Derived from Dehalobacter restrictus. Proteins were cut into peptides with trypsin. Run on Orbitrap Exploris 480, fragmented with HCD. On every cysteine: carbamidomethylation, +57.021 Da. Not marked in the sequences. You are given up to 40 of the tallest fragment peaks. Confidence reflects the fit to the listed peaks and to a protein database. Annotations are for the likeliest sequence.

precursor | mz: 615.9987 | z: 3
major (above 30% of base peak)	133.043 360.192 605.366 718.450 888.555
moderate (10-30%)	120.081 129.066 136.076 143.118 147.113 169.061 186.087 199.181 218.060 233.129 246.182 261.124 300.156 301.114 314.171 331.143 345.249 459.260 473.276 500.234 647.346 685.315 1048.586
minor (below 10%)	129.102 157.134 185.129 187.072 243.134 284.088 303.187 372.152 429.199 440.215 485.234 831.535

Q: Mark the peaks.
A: y1-18 129.102 | immonium C(cam) 133.043 | immonium Y 136.076 | y1 147.113 | internal AL-28 157.134 | b2-17 169.061 | internal AL 185.129 | b2 186.087 | internal DA 187.072 | internal CG 218.060 | internal PY-28 233.129 | internal LE 243.134 | y2 246.182 | internal PY 261.124 | b3-17 284.088 | internal DAL 300.156 | b3 301.114 | y5(2+) 303.187 | internal ALE 314.171 | internal LCG 331.143 | y3 345.249 | internal PYV 360.192 | b4 372.152 | internal DALE 429.199 | internal PYVV 459.260 | internal LPYV 473.276 | b5 485.234 | y5 605.366 | b7 685.315 | y6 718.450 | y7 831.535 | y8 888.555 | y9 1048.586

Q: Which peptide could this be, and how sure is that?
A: GQDALEALCGILPYVVK (prob. 99%)

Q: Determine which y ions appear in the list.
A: y1, y2, y3, y5, y6, y7, y8 and y9.

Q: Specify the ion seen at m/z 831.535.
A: That's y7 at m/z 831.535, in other words the last 7 residues (ILPYVVK), charge 1+.

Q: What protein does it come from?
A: Chemotaxis protein (GQ588_04745, A0A857DGR5), residues 6 to 22.